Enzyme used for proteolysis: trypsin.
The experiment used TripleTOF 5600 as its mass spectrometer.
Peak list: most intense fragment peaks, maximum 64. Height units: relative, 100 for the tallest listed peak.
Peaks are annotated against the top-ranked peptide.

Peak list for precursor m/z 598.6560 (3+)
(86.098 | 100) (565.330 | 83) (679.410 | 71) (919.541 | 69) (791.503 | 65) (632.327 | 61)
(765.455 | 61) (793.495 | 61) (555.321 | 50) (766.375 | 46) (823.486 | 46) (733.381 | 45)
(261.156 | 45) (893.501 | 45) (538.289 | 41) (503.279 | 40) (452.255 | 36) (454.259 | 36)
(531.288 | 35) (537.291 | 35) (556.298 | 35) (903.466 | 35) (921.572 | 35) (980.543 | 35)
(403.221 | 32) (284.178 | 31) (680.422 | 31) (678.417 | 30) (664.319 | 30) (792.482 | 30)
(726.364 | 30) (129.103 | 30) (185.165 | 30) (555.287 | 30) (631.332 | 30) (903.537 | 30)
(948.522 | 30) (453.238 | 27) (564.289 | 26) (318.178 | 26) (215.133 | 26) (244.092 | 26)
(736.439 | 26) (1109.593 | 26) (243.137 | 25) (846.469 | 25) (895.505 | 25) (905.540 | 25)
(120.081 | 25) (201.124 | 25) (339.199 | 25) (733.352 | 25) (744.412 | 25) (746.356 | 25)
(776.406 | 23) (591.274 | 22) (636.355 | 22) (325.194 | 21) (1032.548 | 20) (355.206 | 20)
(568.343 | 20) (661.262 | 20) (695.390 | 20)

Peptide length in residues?
Length: 15 residues.

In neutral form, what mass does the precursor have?
1792.946 Da; that is (m/z − 1.00728) times 3.

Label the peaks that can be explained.
* 86.098 = imm(L/I)
* 632.327 = y5
* 733.381 = y6
* 503.279 = b4
* 452.255 = y8 2+
* 531.288 = y4
* 129.103 = y1-H2O
* 948.522 = b8
* 243.137 = b2
* 846.469 = y7
* 120.081 = imm(F)
* 1032.548 = y9-H2O

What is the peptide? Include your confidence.
LEFLQLFGLTTQQQK
Conf.: near certain

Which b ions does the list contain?
b2, b4 and b8.

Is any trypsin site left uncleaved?
There are none.

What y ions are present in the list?
y4, y5, y6, y7 and y8.